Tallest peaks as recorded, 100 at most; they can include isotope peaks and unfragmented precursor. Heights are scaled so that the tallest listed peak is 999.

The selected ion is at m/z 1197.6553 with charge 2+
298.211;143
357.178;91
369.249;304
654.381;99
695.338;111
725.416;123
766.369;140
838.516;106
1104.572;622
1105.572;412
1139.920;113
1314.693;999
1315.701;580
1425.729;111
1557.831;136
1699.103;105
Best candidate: LALALGDALNQPLPVAAAANESFK, good
Modifications: none; Elemental formula: C108H176N28O33; Theoretical neutral mass: 2393.2955 Da; Precursor error: +0.2 ppm; Explained intensity: 92%; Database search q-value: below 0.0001; Species: Chlamydomonas reinhardtii
Peak assignments: b3 = 298.211, ALGD internal = 357.178, b4 = 369.249, b7 = 654.381, y6 = 695.338, b8 = 725.416, y7 = 766.369, b9 = 838.516, y11 = 1104.572, y11 isotope = 1105.572, y13 = 1314.693, y13 isotope = 1315.701, y14-NH3 = 1425.729

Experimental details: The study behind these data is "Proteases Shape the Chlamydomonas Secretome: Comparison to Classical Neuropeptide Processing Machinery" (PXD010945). The material is from Chlamydomonas reinhardtii. The sample: material: soluble secretome of mating gametes; extract: SDS-PAGE gel slice, tryptic digest. Proteolysis: trypsin. What were the spectra measured on? Orbitrap Fusion.